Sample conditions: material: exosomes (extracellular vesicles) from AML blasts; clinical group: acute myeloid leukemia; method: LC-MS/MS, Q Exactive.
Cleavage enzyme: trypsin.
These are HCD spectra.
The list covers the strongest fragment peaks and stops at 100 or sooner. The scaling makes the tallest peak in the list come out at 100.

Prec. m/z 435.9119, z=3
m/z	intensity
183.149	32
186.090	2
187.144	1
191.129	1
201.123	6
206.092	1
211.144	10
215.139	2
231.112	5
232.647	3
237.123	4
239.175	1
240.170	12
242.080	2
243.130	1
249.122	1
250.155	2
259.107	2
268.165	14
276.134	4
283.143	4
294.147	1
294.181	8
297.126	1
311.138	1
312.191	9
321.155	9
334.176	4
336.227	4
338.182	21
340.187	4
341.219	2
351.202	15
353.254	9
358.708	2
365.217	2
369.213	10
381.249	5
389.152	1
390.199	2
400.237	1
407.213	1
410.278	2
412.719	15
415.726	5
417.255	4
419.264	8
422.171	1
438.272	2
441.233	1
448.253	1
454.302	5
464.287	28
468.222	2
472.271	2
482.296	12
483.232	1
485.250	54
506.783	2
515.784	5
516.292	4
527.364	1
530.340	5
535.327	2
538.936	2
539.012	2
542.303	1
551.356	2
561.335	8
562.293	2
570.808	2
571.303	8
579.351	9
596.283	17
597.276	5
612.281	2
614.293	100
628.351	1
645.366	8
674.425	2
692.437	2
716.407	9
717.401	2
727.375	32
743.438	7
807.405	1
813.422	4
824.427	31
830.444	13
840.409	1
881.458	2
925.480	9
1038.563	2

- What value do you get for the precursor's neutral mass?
  1304.714 Da. Working: subtract the proton mass 1.00728 from the m/z, then multiply by 3.

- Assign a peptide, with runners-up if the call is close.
  IGPITPLEFYR 0.99

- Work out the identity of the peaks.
  183.15,internal PI-CO
187.14,internal IT-CO
211.14,internal PI
215.14,internal IT
240.17,a(3)
243.13,y(3)++
250.16,b(3)-H2O
268.17,b(3)
283.14,internal FY-CO
294.18,internal PIT-H2O
311.14,internal FY
312.19,internal PIT
321.16,y(2)-NH3
338.18,y(2)
340.19,internal PLE
353.25,a(4)
369.21,internal GPIT
381.25,b(4)
390.20,internal LEF
412.72,y(6)++
441.23,internal TPLE
454.30,a(5)
464.29,b(5)-H2O
468.22,y(3)-NH3
482.30,b(5)
485.25,y(3)
551.36,a(6)
561.34,b(6)-H2O
579.35,b(6)
596.28,y(4)-H2O
614.29,y(4)
674.43,b(7)-H2O
692.44,b(7)
727.38,y(5)
807.41,y(6)-NH3
824.43,y(6)
925.48,y(7)
1038.56,y(8)

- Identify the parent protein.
  Bleomycin hydrolase (BLMH, Q13867), residues 245 to 255.

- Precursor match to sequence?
  Using the theoretical m/z of 435.9116, one obtains an error of +0.8 ppm.

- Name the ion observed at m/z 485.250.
  m/z 485.250 is due to y(3), that is, the last 3 residues (FYR), charge 1+.